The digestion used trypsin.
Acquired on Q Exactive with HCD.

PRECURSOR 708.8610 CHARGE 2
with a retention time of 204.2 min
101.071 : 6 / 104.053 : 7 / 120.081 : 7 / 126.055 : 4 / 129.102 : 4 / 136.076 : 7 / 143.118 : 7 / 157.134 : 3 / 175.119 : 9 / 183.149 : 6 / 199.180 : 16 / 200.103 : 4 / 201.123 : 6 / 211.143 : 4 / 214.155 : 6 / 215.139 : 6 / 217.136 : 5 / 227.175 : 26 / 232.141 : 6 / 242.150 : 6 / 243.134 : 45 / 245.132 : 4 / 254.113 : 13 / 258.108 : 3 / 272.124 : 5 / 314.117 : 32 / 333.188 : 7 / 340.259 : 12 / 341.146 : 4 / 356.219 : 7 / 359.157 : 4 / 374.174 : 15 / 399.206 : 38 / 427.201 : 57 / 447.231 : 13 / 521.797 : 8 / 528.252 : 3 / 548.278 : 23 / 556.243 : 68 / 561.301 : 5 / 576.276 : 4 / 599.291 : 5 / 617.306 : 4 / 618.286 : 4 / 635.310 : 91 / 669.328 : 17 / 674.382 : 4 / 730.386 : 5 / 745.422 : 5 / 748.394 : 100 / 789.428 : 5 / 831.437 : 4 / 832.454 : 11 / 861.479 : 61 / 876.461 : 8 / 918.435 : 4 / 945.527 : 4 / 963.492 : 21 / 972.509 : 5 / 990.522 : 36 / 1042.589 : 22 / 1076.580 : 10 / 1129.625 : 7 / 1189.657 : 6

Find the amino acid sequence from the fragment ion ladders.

Precursor m/z 708.8610, charge 2+, neutral mass 1415.707 Da.

Series: y; read from: C-terminus; start: water plus a proton (19.018):
y1 175.119: +156.101 = R
y2 232.141: +57.022 = G
y3 333.188: +101.047 = T
y4 447.231: +114.043 = N
y5 548.278: +101.047 = T
y6 635.310: +87.032 = S
y7 748.394: +113.084 = L/I
y8 861.479: +113.085 = L/I
y9 990.522: +129.043 = E
Gap between the last y ion and the whole peptide (MH+): 426.19 = unidentified residues

Start at 1.007 (a proton) and follow the b series from the N-terminus:
b ion 314.117: +313.110 = unidentified residues
b ion 427.201: +113.084 = L/I
b ion 556.243: +129.042 = E
b ion 669.328: +113.085 = L/I

Together the steps give [313.110 Da]LELLSTNTGR, with each open stretch written as its mass. L is written for L/I.

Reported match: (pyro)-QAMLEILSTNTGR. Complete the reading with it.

313.110 = (pyro)-QAM (calculated 313.110)
The peptide's calculated mass is 1415.708 Da.

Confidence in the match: secure, 99%
Ion assignments:
mz,ion
101.071,immonium Q
104.053,immonium M
175.119,y1
199.180,int(IL-CO)
201.123,int(LS)
215.139,int(LE-CO)
217.136,int(ML-CO)
227.175,int(IL)
232.141,y2
243.134,int(LE)
245.132,int(ML)
314.117,b3
333.188,y3
356.219,int(LEI)
374.174,int(MLE)
399.206,a4
427.201,b4
447.231,y4
528.252,a5
548.278,y5
556.243,b5
617.306,y6-H2O
618.286,y6-NH3
635.310,y6
669.328,b6
730.386,y7-H2O
748.394,y7
861.479,y8
972.509,y9-H2O
990.522,y9